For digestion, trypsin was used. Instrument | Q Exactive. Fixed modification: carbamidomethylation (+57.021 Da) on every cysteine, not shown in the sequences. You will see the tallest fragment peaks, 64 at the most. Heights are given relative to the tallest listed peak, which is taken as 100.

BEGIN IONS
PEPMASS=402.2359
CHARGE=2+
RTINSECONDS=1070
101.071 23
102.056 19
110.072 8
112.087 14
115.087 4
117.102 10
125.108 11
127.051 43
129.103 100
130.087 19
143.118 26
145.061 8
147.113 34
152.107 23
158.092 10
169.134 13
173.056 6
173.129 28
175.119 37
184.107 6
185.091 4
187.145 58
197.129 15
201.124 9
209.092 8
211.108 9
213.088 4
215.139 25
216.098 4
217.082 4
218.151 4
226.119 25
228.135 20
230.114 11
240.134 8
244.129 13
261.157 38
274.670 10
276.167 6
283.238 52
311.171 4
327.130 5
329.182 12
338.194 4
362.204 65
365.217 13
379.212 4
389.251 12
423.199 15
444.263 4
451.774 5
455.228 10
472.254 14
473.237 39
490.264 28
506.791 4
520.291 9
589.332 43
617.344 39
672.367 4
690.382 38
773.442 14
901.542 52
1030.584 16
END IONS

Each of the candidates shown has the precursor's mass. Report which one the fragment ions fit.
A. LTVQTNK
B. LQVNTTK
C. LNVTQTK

Result: A, LTVQTNK. b and y ions matched: 7 for A, 2 for B and 3 for C.

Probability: 0.99
Identified fragments: 101.071 [Q immonium] | 129.103 [y1-H2O] | 130.087 [y1-NH3] | 147.113 [y1] | 187.145 [a2] | 197.129 [b2-H2O] | 215.139 [b2] | 244.129 [y2-NH3] | 261.157 [y2] | 311.171 [internal-TVQ-H2O] | 329.182 [internal-TVQ] | 362.204 [y3] | 472.254 [y4-H2O] | 473.237 [y4-NH3] | 490.264 [y4] | 589.332 [y5] | 672.367 [y6-H2O] | 690.382 [y6]
Likely also present: GDEKRPMLTR/3 at m/z 401.55, with 173.056 [b2] | 175.119 [y1] | 276.167 [y2] | 389.251 [y3] | 520.291 [y4] | 617.344 [y5] | 773.442 [y6] | 901.542 [y7] | 1030.584 [y8]